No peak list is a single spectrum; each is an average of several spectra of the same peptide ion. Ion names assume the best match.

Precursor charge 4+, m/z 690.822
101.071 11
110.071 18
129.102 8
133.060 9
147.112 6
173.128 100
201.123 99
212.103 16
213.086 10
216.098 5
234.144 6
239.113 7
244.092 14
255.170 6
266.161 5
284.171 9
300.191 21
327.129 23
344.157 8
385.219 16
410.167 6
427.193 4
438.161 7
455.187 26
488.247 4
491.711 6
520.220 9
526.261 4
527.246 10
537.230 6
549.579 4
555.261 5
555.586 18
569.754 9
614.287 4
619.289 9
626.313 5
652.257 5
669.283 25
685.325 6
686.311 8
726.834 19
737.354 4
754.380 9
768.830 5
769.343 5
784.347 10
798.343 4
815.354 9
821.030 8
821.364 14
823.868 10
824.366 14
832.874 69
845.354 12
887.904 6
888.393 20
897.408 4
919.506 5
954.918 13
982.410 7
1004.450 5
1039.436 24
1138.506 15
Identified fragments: y1 147.112, y2 284.171, y3 385.219, y5 614.287, y6 685.325, y7 845.354, y8 982.410, y8++ 491.711, y9 1039.436, y9++ 520.220, y10 1138.506, y10++ 569.754, y11++ 619.289, y13++ 726.834, y14++ 784.347, y15++ 832.874, y15+++ 555.586, y22+++ 821.030, b2 201.123, b3 300.191, b6 626.313, y1-H2O 129.102, y2-H2O 266.161, y15-H2O++ 823.868, y15-NH3++ 824.366, y16-H2O++ 887.904, y16-NH3++ 888.393, a2 173.128, precursor-H2O++++ 686.311, int PN 212.103, int PD 213.086, int SQ 216.098, int TH 239.113, int DQ 244.092, int PND 327.129, int PNDQ 455.187, int PDSQV 527.246, int PNDQVD 669.283, imm. Q 101.071, imm. H 110.071, y22+++ M+1 821.364
Top candidate: SIVPNDQVDQPDSQVVGHC[Carbamidomethyl]ANDTHK (confidence 0.99)
Theoretical neutral mass: 2759.2569 Da
Intensity explained: 84%
Protein: Uncharacterized protein YnfD (ynfD, P76172)
Protein positions: 50-74

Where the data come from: The material is from Escherichia coli. Ion dissociation was performed by HCD.